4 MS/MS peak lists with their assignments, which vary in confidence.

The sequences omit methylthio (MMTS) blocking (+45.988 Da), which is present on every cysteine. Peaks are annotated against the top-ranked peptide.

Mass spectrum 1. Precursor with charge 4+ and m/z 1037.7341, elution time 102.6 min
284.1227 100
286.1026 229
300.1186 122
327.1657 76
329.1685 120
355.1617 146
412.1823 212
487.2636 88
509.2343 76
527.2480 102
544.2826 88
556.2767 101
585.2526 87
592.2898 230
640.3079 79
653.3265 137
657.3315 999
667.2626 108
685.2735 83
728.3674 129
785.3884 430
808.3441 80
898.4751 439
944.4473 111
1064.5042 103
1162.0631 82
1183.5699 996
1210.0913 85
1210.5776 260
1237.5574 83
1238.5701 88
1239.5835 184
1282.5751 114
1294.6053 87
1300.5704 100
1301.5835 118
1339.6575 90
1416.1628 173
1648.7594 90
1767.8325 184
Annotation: 808.34 = y22(3+), 487.26 = b4, 898.48 = b15(2+), 657.33 = y6-H2O, 329.17 = y6-H2O(2+), 1301.58 = y12-H2O
Peptide: FLEPTLRLEYCEALAMLREAGVEM(+15.99)GDEDDLSTPNEK selected as M+1 (35%) / FLEPTLRLEYCEALAM(+15.99)LREAGVEMGDEDDLSTPNEK selected as M+1 (15%)
Too few site-determining ions to place the modification firmly.

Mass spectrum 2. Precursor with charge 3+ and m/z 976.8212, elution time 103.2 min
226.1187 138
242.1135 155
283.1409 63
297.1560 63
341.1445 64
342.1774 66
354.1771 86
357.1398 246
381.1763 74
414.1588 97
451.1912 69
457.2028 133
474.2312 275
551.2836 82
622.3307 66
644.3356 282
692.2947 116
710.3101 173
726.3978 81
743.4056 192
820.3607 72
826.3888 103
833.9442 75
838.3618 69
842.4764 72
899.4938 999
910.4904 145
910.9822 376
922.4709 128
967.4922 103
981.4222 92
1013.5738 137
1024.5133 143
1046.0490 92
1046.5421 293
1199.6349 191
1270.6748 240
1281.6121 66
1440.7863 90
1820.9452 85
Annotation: 1820.95 = y16, 910.98 = y16(2+), 1046.05 = b21(2+), 1046.54 = b21(2+)+i
Peptide: ATGSYIAGTNGNSNGLVPM(+15.99)LRVYNNTAR selected as M+1 (40%) / ATGSYIAGTNGNSNGLVP(+15.99)MLRVYNNTAR selected as M+1 (15%) / CKLNGFQWSLEVISSAVDALQRLCR (15%)

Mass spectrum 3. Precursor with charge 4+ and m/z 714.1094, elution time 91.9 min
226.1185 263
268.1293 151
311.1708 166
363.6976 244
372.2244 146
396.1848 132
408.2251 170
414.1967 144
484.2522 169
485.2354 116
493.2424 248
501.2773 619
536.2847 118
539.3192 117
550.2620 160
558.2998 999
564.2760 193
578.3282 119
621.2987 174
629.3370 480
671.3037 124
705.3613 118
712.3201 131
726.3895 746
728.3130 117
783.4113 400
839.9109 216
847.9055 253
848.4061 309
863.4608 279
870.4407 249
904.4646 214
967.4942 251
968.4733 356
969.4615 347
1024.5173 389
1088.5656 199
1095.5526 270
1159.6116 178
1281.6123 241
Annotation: 501.28 = y5, 558.30 = y6 +G, 629.34 = y7 +A, 726.39 = y8 +P, 363.70 = y8(2+), 783.41 = y9 +G, 870.44 = y10 +S, 967.49 = y11 +P, 484.25 = y11(2+), 1024.52 = y12 +G, 847.91 = y19(2+), 539.32 = b6, 863.46 = b10, 1088.57 = b13 +PAG, 1159.61 = b14 +A, 311.17 = b4-H2O, 408.23 = b5-H2O, 578.33 = b7-H2O, 226.12 = internal-GPA, 268.13 = internal-GPP(+15.99), 396.18 = internal-P(+15.99)GPAG, 493.24 = internal-PP(+15.99)GPAG, 848.41 = y19(2+)+i
Peptide: GLTGPIGPP(+15.99)GPAGAPGDKGESGPSGPAGPTGAR (35%)

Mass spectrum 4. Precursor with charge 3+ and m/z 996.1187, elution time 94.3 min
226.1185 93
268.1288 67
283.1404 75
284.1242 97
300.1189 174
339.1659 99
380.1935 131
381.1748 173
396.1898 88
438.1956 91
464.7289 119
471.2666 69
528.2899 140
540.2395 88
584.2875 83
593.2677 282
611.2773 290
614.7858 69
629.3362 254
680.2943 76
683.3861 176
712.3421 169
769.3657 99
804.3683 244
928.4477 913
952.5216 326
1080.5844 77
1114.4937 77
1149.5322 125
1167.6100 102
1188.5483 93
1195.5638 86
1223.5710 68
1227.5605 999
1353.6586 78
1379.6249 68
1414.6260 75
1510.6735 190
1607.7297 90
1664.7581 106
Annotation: 381.17 = y8(2+), 528.29 = b5, 952.52 = b11
Peptide: AAEKQVPGGGGGGGSGGGGGSGGGGSGGGRGAGGEENK selected as M+1 (60%)

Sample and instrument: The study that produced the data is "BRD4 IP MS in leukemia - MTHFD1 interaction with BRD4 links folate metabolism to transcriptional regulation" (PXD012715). Taxon: Homo sapiens. Recorded for this sample: material: nuclear extract of leukemia cells; treatment: IgG control pull-down; extract: BRD4 immunopurification, on-bead digest. The peptides result from digestion with trypsin. The instrument was Q Exactive, and the fragmentation method was HCD.